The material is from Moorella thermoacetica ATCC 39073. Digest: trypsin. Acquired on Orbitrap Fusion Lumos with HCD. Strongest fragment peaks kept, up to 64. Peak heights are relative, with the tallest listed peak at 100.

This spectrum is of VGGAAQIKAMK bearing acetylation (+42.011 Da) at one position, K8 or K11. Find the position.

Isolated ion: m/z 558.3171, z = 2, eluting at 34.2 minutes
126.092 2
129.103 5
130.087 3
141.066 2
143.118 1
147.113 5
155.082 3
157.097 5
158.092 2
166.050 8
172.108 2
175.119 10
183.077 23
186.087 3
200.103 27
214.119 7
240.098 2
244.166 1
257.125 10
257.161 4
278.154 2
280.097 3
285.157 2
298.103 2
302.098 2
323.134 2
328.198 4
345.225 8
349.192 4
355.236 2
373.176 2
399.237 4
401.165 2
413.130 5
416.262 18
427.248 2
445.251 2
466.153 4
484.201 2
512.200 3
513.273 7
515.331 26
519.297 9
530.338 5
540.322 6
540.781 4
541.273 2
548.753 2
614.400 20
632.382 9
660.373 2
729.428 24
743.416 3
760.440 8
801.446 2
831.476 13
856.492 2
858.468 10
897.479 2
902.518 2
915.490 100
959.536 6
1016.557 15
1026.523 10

K8 accounts for y1 at 147.113, y2 at 278.154 and y3 at 349.192, which K11 cannot do. It sits on K8: VGGAAQIK[Acetyl]AMK.

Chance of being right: 0.90
Fragment ions: 126.092: immonium K(ac)-NH3 | 129.103: a2 | 130.087: y1-NH3 | 143.118: immonium K(ac) | 147.113: y1 | 157.097: b2 | 186.087: GGA internal | 200.103: GAA internal | 214.119: b3 | 257.125: GGAA internal | 257.161: a4 | 278.154: y2 | 285.157: b4 | 349.192: y3 | 355.236: IK[Acetyl]A internal | 519.297: y4 | 632.382: y5 | 743.416: y6-NH3 | 760.440: y6 | 831.476: y7 | 902.518: y8 | 959.536: y9 | 1016.557: y10